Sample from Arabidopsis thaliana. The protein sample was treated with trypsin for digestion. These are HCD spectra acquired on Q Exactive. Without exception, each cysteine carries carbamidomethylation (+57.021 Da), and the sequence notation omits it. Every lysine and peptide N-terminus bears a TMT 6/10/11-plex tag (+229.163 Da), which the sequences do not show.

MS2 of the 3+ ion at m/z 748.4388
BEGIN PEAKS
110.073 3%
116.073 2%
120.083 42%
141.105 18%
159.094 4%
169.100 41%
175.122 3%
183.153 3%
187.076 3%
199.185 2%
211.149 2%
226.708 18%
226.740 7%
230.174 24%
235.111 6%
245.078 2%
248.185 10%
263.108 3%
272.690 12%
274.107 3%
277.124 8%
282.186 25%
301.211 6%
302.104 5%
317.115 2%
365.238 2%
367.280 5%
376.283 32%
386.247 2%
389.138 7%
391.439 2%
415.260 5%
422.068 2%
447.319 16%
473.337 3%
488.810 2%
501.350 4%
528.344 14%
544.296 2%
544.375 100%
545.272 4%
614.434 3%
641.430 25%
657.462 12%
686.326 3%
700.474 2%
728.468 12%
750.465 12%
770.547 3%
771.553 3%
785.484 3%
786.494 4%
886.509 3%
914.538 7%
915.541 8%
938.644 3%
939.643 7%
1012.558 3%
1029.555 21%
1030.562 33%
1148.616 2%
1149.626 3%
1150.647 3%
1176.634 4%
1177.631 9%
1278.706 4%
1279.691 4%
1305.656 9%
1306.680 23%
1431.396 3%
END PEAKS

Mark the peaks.
Imm-F = 120.08, PA-28 internal = 141.11, PA internal = 169.10, IP-28 internal = 183.15, GE internal = 187.08, IP internal = 211.15, whole tag = 230.17, DF-28 internal = 235.11, ED internal = 245.08, DF internal = 263.11, y(3)(2+) = 272.69, SGE internal = 274.11, FE internal = 277.12, PAL internal = 282.19, b(1) = 301.21, GED internal = 302.10, y(1) = 376.28, SGED internal = 389.14, b(2) = 415.26, y(2) = 447.32, b(3) = 528.34, y(3) = 544.38, b(4) = 641.43, y(4) = 657.46, a(5) = 700.47, b(5) = 728.47, y(5) = 770.55, b(6) = 785.48, b(7) = 914.54, b(7) 13C = 915.54, y(7) = 938.64, b(8) = 1029.56, b(9) = 1176.63, b(10) = 1305.66

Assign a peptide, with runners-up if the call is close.
ANLLSGEDFEPALIPAK [0.99]

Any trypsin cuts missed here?
Missed cleavages: none.